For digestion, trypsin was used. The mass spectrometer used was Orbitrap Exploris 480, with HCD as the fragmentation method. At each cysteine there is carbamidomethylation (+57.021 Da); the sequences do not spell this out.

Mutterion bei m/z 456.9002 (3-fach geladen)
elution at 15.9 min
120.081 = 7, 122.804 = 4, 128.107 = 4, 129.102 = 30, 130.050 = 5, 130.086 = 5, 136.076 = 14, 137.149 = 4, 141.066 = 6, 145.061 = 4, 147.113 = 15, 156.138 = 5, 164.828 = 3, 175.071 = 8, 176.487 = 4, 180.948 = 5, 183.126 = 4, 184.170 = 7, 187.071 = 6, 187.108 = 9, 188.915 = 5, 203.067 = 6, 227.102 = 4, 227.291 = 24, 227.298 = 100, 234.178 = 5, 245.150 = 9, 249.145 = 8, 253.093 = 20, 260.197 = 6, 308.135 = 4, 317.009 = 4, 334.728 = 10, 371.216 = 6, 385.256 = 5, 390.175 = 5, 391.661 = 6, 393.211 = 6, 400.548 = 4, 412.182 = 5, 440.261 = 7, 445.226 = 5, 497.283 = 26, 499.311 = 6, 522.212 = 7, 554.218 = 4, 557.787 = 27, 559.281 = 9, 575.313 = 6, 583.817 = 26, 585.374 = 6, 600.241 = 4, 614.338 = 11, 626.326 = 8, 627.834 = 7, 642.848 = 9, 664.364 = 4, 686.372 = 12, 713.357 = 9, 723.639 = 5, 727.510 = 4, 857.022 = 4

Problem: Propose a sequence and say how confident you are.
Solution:
1. DSSRLPSEGPRPA (99%)

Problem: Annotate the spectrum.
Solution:
* 175.071 = a2
* 187.108 = y2
* 203.067 = b2
* 249.145 = y5++
* 440.261 = y4
* 497.283 = y5
* 559.281 = b5
* 583.817 = y11++
* 626.326 = y6
* 713.357 = y7